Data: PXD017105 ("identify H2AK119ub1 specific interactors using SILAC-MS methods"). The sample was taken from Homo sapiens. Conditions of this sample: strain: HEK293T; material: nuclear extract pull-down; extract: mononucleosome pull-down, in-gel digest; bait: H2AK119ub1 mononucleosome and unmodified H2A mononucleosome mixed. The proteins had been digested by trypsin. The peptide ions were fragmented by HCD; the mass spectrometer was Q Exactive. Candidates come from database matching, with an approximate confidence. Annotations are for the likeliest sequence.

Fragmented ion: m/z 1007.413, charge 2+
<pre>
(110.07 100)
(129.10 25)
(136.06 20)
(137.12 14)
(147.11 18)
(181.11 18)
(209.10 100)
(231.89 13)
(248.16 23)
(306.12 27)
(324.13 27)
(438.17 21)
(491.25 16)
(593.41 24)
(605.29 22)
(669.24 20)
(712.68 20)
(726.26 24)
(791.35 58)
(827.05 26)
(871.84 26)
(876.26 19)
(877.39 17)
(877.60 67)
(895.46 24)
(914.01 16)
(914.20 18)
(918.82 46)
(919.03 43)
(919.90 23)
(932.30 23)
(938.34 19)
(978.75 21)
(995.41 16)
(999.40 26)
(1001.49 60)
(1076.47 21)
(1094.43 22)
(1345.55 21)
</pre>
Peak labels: 209.10 is b2; 110.07 is Imm-H; 791.35 is y8; 306.12 is b3-H2O; 324.13 is b3; 129.10 is y1-H2O; 726.26 is b7; 248.16 is y2; 605.29 is y6; 1094.43 is b11; 1076.47 is y11; 438.17 is b4; 669.24 is b6; 938.34 is b9; 147.11 is y1; 181.11 is a2; 491.25 is y5
Top candidate: HADNC[Carbamidomethyl]AGPDGVEGENGGETK (very high, 99%)
PTMs: carbamidomethylation on C5 | Chemical formula: C78H120N26O35S | Theoretical neutral mass: 2012.8130 Da | Intensity explained: 49% | Source protein: Transcriptional repressor CTCF (CTCF, P49711) | Taxon: Homo sapiens | Observed mass: 2012.811 Da